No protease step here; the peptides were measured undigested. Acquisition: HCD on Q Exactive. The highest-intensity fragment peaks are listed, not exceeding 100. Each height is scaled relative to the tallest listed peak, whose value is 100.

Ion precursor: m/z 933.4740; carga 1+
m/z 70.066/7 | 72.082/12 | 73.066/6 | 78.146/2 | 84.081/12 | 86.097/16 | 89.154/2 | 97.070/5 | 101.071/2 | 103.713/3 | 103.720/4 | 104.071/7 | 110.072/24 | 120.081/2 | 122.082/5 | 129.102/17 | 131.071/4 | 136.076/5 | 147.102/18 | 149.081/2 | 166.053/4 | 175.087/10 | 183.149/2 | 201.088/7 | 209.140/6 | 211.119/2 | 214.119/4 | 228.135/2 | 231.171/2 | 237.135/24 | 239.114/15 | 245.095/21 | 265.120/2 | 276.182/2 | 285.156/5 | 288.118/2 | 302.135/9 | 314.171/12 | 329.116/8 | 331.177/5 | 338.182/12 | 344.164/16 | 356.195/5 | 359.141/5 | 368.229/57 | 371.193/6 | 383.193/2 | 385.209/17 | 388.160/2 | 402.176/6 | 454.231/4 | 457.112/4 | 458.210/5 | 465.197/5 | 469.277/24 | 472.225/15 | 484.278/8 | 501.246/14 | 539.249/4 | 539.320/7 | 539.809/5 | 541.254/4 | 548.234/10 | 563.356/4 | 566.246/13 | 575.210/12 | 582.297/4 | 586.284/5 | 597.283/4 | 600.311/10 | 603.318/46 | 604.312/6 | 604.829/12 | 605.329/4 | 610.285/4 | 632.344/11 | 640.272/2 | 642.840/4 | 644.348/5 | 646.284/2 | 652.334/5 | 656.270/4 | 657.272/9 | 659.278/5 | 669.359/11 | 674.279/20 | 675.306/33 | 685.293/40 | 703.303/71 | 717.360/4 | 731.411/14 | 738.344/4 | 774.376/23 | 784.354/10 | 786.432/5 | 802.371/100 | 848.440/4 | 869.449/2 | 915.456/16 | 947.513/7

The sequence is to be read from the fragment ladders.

At charge 1+, a precursor m/z of 933.4740 gives a neutral mass of 932.467 Da.

The y ions, taken from the C-terminus, build up from water plus a proton (19.018):
y2 231.171: +212.153 = a gap that could be L/I + V
y3 368.229: +137.058 = H
y4 469.277: +101.048 = T
y5 632.344: +163.067 = Y
y6 731.411: +99.067 = V
From: last y ion; to: whole peptide (MH+); difference: 202.06 = a gap that could be A + M, or C + V, or D + S

With a proton (1.007) as the starting point, the b ladder from the N-terminus reads:
b? 302.135: +301.128 = a stretch that the mass alone does not identify
b? 465.197: +163.062 = Y
b? 566.246: +101.049 = T
b? 703.303: +137.057 = H
b? 802.371: +99.068 = V
Spacing between the final b ion and MH+ minus water: 113.09 = L/I

Reading, N- to C-terminus: (202.06 Da)VYTHVL (unresolved stretches are given as masses). Each L may be isoleucine.

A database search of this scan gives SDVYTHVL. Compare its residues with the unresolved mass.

SD accounts for the 202.06 gap (calc. 202.059).
The whole peptide comes to 932.460 Da, against 932.467 measured.

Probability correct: 90%
Interpreted peaks:
mz,ion
802.371,b7
703.303,b6
368.229,y3
685.293,b6-H2O
675.306,a6
469.277,y4
110.072,imm. H
237.135,internal-HV
774.376,a7
86.097,imm. L/I
915.456,precursor-H2O
239.114,internal-TH
501.246,internal-VYTH
731.411,y6
566.246,b5
338.182,internal-THV
72.082,imm. V
632.344,y5
784.354,b7-H2O
548.234,b5-H2O
302.135,b3
402.176,internal-YTH
209.140,internal-HV-CO
465.197,b4
136.076,imm. Y
211.119,internal-TH-CO
231.171,y2
265.120,internal-YT